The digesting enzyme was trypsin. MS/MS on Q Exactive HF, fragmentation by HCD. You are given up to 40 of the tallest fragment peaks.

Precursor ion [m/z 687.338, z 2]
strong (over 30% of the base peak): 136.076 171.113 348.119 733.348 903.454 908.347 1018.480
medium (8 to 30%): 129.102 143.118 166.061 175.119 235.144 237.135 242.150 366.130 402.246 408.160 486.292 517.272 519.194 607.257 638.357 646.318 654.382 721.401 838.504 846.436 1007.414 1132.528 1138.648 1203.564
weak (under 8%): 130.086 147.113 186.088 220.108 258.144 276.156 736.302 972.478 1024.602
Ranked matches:
#1 VAANN(deam)GISEDQVR	99%
Elemental formula: C55H92N18O23; Matched intensity: 37%; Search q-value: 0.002; Observed mass: 1372.661 Da; Order taken from the database: V1-A2, Q11-V12
Marked peaks: {"y1": 175.12, "y3": 402.25, "y4": 517.27, "y5": 646.32, "y6": 733.35, "y7": 846.44, "y8": 903.45, "y9": 1018.48, "y10": 1132.53, "y11": 1203.56, "b2": 171.11, "b3": 242.15, "a2": 143.12, "internal GIS": 258.14}